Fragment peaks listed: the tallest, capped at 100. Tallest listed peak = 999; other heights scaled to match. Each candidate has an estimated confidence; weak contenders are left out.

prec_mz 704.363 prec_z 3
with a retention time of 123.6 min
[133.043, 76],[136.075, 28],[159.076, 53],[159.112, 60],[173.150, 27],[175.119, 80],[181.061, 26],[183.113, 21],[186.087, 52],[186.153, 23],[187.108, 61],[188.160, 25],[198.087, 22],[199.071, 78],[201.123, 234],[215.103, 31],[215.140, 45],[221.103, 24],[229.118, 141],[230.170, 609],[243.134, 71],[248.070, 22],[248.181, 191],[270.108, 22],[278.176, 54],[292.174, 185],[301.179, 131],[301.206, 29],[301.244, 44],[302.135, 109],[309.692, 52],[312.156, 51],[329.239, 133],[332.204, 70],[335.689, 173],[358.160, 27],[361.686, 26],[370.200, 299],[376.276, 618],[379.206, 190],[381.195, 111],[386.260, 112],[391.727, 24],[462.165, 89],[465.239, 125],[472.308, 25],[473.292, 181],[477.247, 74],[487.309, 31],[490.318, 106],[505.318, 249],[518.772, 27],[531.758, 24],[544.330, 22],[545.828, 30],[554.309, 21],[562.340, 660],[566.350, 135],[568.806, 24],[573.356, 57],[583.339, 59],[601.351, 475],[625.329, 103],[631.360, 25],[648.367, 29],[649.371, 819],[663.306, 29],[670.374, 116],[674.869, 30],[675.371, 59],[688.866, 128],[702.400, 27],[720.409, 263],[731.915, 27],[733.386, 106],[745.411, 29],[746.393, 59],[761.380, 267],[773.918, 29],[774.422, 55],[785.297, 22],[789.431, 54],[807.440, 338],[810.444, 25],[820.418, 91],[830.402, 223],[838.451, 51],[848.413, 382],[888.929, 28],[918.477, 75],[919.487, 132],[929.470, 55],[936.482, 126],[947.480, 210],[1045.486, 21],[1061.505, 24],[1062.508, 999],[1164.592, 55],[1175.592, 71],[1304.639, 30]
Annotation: y1 at 376.276, y2 at 505.318, y3 at 562.340, y4 at 649.371, y5 at 720.409, y6 at 807.440, y7 at 936.482, y9 at 1164.592, b1 at 329.239, b2 at 386.260, b3 at 473.292, b4 at 601.351, b5 at 761.380, b6 at 848.413, b7 at 947.480, b8 at 1062.508, b9 at 1175.592, b10 at 1304.639, y2-H2O at 487.309, y3-H2O at 544.330, y4-H2O at 631.360, y5-H2O at 702.400, y6-H2O at 789.431, y7-H2O at 918.477, b4-H2O at 583.339, b6-H2O at 830.402, b7-H2O at 929.470, b8-NH3 at 1045.486, a1 at 301.244, a4 at 573.356, a5 at 733.386, a6 at 820.418, a7 at 919.487, internal SA at 159.076, internal SV-CO at 159.112, internal SV at 187.108, internal DL-CO at 201.123, internal VD at 215.103, internal LE-CO at 215.140, internal DL at 229.118, internal LE at 243.134, internal C(+57.02)S at 248.070, internal SVD at 302.135, internal DLE at 358.160, internal C(+57.02)SVD at 462.165, immonium C(cam) at 133.043, intact tag at 230.170
Best match: (+229.16)-VGSQC(+57.02)SVDLESASGEK(+229.16)
Probability: 0.99
Modifications: a TMT 6/10/11-plex tag on the N-terminus, carbamidomethylation on C5 and a TMT 6/10/11-plex tag on K16 | Explained intensity: 71% | Cleavages seen: 15 of 15 | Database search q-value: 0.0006 | Protein: Tenascin (TNC, P24821) | Position in protein: 60-75 | Stretches of unproven order: none

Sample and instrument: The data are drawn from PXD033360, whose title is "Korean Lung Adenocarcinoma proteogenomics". Biological source: Homo sapiens. enzyme=trypsin. MS/MS on Q Exactive, fragmentation by HCD.